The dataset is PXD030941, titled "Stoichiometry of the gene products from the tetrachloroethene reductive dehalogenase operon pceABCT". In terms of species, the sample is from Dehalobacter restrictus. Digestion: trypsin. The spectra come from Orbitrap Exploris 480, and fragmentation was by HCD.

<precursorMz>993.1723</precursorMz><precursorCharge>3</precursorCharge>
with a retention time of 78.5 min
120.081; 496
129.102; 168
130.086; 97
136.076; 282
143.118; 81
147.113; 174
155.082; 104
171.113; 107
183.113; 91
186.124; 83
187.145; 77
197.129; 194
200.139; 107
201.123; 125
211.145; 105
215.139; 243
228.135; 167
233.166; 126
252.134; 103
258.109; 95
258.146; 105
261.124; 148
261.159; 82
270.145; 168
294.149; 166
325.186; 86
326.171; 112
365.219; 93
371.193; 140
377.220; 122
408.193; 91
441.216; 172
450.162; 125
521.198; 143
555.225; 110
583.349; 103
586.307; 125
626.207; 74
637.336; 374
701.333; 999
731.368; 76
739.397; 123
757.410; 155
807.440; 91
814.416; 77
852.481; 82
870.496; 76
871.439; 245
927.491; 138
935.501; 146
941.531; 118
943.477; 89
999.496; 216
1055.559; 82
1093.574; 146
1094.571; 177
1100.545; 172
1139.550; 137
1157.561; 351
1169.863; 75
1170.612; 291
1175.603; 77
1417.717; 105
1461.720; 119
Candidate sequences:
* VTSVQELLANGYDAVFIGTGAGLPYFM[Oxidation]K (confidence 99%)
Modified residues: oxidation on M27 | Molecular formula: C137H209N31O41S | Calculated mass: 2976.4943 Da | Error: +0.3 ppm | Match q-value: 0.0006 | Protein: NADPH-dependent glutamate synthase (gltA, A0A857DIQ5) | Residues: 215-242 | Species: Dehalobacter restrictus | Residues the ladder does not order: V1-T2, S3-L7, N10-A14, F16-I17, G20-A21, P24-Y25
Ion assignments: imm(F) (120.081), y1-H2O (129.102), y1-NH3 (130.086), imm(Y) (136.076), AV-CO internal (143.118), y1 (147.113), AV internal (171.113), b2-H2O (183.113), VQ-CO internal (200.139), b2 (201.123), LP internal (211.145), VQ internal (228.135), FI-CO internal (233.166), QE internal (258.109), PY internal (261.124), FI internal (261.159), b3-H2O (270.145), y2 (294.149), QEL internal (371.193), y3-CH4SO (377.220), PYF internal (408.193), y3 (441.216), NGYD internal (450.162), PYFM[Oxidation] internal (555.225), y5-CH4SO (637.336), y5 (701.333), b7-H2O (739.397), b7 (757.410), y7-CH4SO (807.440), y6 (814.416), b8-H2O (852.481), b8 (870.496), y7 (871.439), y9-CH4SO (935.501), b9 (941.531), y9 (999.496), y11-CH4SO (1093.574), y11-CH4SO isotope (1094.571), y10 (1100.545), y11-H2O (1139.550), y11 (1157.561), y13 (1417.717), b14 (1461.720)